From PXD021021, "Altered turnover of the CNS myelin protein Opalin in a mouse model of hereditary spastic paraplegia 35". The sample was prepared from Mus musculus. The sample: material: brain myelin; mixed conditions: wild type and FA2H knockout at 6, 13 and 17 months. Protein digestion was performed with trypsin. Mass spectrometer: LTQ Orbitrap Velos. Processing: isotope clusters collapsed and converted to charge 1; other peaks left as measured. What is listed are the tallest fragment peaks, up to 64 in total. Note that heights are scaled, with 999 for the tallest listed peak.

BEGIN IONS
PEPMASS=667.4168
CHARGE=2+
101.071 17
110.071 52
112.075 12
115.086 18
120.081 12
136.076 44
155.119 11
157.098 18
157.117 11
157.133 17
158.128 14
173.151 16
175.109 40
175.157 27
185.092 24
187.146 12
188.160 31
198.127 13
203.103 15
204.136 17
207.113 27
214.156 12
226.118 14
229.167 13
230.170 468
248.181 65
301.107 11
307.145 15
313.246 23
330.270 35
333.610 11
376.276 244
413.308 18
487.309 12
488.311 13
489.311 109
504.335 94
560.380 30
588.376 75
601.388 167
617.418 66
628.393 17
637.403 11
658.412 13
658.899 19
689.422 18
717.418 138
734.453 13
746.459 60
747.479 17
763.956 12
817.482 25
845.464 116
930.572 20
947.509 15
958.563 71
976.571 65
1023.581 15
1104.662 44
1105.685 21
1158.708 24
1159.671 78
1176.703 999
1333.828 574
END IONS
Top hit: K[TMT6plex]MVEQLK[TMT6plex]
Assignment confidence: 75%
Alternative assignments: [TMT6plex]-KMVEQLK[TMT6plex] [5%]
The peaks do not settle the modification site.
Neutral mass: 1332.819 Da
Peaks accounted for (best match): y1+ 376.276, y3+ 617.418, y4+ 746.459, y6+ 976.571, b2+ 489.311, b3+ 588.376, b4+ 717.418, b5+ 845.464, b6+ 958.563, a1+ 330.270, a3+ 560.380, a4+ 689.422, a5+ 817.482, precursor-H2O++ 658.412, precursor-NH3++ 658.899, precursor+ 1333.828, Q immonium 101.071, intact tag 230.170